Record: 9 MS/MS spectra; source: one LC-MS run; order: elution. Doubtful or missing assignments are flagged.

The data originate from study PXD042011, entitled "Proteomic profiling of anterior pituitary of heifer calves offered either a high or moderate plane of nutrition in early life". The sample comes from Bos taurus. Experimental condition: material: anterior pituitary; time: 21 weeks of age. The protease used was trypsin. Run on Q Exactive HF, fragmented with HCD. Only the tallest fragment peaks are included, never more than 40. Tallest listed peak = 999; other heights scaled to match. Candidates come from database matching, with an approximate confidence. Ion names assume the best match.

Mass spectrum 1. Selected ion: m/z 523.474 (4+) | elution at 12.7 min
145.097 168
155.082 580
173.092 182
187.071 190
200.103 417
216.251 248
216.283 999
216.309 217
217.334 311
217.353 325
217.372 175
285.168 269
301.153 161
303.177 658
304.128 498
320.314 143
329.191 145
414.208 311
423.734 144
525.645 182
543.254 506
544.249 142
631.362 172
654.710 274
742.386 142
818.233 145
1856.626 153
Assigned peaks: 285.168 = b(2); 303.177 = y(2); 414.208 = b(3); 543.254 = b(4)
Putative IDs:
* RQEEEGEDDYRHEDQR, 90%
Mods: none
Molecular formula: C82H123N29O36
Bonds covered: 4 of 15
From protein: Cell surface A33 antigen (GPA33, F1MHQ1)

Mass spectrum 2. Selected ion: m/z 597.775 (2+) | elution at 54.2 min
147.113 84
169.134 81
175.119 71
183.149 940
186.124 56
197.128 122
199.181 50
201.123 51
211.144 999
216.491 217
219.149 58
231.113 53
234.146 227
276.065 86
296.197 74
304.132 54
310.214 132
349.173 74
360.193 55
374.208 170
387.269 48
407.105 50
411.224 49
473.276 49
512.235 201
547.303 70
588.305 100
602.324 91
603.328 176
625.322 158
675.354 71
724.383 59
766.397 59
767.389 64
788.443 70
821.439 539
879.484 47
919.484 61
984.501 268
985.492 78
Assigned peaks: 175.119 = y(1); 276.065 = b(2); 407.105 = b(3); 547.303 = y(4); 675.354 = y(5); 788.443 = y(6); 919.484 = y(7)
Putative IDs:
* DC(cam)MLQIVC(cam)R, 90%
Mods: carbamidomethylation on C2 and carbamidomethylation on C8
Molecular formula: C47H83N15O15S3
Bonds covered: 5 of 8

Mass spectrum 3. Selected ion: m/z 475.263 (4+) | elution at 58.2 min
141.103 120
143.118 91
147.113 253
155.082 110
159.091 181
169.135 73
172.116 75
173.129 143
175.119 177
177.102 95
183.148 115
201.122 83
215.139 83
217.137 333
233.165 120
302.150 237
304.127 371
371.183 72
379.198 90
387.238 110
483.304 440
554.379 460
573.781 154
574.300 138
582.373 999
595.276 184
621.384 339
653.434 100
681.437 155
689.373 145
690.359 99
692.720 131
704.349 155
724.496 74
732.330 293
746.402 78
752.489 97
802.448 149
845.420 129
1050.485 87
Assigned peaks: 147.113 = y(1); 302.150 = internal-PGF; 379.198 = y(3); 483.304 = b(4); 554.379 = a(5); 573.781 = y(10)(2+); 582.373 = b(5); 595.276 = y(5); 681.437 = b(6); 732.330 = y(6); 752.489 = b(7); 845.420 = y(7)
Putative IDs:
* IRVNVVAPGFIHTDMTK, 99%
Mods: none
Molecular formula: C85H140N24O23S
Bonds covered: 9 of 16
From protein: 3-oxoacyl-[acyl-carrier-protein] reductase (CBR4, A4IFA7)

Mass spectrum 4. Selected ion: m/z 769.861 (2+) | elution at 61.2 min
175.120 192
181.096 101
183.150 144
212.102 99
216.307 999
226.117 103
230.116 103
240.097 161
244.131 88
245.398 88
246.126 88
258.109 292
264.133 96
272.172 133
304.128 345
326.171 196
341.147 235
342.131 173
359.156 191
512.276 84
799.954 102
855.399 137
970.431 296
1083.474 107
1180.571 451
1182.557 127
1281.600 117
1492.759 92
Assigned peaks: 175.120 = y(1); 230.116 = a(2); 240.097 = b(2)-H2O; 258.109 = b(2); 326.171 = internal-PLD; 341.147 = b(3)-H2O; 342.131 = b(3)-NH3; 359.156 = b(3); 855.399 = y(7); 970.431 = y(8); 1180.571 = y(10); 1281.600 = y(11)
Putative IDs:
* QETPLDSSVEFMR, 90%
Mods: none
Molecular formula: C65H103N17O24S
Bonds covered: 5 of 12
From protein: Secretagogin (SCGN, A5PJN0)

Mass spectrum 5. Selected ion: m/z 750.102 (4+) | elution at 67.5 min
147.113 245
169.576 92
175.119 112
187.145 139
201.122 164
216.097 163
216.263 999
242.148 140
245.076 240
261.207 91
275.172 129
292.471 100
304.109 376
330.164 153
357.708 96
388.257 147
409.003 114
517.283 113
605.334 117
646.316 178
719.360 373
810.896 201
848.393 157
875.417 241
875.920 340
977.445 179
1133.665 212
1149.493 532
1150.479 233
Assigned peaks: 147.113 = y(1); 275.172 = y(2); 330.164 = b(8)(3+); 388.257 = y(3); 646.316 = b(11)(2+); 719.360 = y(6); 810.896 = b(14)(2+); 848.393 = y(7); 875.417 = b(15)(2+); 875.920 = b(15)(2+) 13C; 977.445 = y(8); 1149.493 = y(10)
Putative IDs:
* RRFPGNMEGFVTLDEVGDEEDSELQK, 90%
Mods: none
Molecular formula: C127H197N35O47S
Bonds covered: 11 of 25
From protein: Matrin-3 (MATR3, F1MXI4)

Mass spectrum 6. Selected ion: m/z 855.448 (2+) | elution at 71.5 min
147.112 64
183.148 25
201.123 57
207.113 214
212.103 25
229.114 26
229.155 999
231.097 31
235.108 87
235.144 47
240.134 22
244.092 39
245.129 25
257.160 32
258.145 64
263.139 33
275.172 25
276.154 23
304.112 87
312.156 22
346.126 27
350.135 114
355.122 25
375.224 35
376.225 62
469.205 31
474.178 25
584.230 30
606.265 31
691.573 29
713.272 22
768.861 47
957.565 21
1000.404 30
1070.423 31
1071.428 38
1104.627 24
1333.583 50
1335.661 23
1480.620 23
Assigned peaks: 147.112 = y(1); 258.145 = y(2)-H2O; 276.154 = y(2); 375.224 = y(3); 469.205 = b(4); 606.265 = b(5); 957.565 = y(9); 1104.627 = y(10); 1335.661 = b(12)
Putative IDs:
* TYGFHFTTPALVVEK, 90%
Mods: none
Molecular formula: C82H120N18O22
Bonds covered: 6 of 14
From protein: Dynein light intermediate chain (DYNC1LI2, A0AAA9TTF2)

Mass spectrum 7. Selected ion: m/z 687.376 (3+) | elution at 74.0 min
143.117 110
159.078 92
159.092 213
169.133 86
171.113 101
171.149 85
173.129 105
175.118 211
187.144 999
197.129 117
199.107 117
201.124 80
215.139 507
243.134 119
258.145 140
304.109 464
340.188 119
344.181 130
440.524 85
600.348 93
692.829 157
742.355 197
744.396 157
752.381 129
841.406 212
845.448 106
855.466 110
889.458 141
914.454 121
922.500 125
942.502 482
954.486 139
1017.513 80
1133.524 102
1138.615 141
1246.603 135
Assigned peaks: 143.117 = a(2); 171.113 = b(2); 175.118 = y(1); 340.188 = internal-PEL; 600.348 = y(6); 744.396 = y(8); 845.448 = y(9); 922.500 = b(10); 942.502 = y(10); 1138.615 = y(12)
Putative IDs:
* GIVNGAAPELPVPTSGPLAGSR, 90%
Mods: none
Molecular formula: C90H150N26O29
Bonds covered: 7 of 21
From protein: V-type proton ATPase subunit B, brain isoform (ATP6V1B2, P31408)

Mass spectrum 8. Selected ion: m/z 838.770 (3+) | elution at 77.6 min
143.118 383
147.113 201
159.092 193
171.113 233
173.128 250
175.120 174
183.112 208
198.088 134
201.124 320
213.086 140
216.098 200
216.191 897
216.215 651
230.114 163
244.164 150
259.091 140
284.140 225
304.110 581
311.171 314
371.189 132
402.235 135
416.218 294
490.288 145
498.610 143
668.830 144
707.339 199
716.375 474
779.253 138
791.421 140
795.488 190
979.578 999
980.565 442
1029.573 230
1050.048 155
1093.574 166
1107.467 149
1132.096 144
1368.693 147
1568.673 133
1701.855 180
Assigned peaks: 147.113 = y(1); 159.092 = immonium W; 173.128 = a(2); 183.112 = b(2)-H2O; 201.124 = b(2); 311.171 = b(3)-H2O; 416.218 = b(4); 490.288 = y(9)(2+); 791.421 = y(15)(2+); 795.488 = y(7); 979.578 = y(9); 1050.048 = y(19)(2+); 1093.574 = y(20)(2+)
Putative IDs:
* VTQSPWSFSLTDSVPSPRPLQGK, 90%
Mods: none
Molecular formula: C113H176N30O35
Bonds covered: 7 of 22
From protein: ATP-citrate synthase (ACLY, A0A3Q1LSB6)

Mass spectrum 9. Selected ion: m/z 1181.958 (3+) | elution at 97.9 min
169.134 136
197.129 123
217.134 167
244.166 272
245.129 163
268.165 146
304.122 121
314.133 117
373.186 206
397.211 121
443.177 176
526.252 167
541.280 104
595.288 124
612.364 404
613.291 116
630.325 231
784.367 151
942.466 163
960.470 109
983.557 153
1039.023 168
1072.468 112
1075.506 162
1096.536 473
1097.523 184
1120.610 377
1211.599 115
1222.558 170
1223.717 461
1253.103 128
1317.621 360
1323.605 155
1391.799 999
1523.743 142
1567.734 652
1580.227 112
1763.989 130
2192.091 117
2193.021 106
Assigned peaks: 373.186 = internal-PFQ; 541.280 = internal-PFQPA; 612.364 = y(11)(2+); 613.291 = b(6)-NH3; 630.325 = b(6); 942.466 = b(10); 1211.599 = b(13); 1223.717 = y(11); 1391.799 = y(13); 1763.989 = y(16)
Putative IDs:
* ASNPFLPSGAPATGPSITNPFQPAPPATLTLNQLR, 60%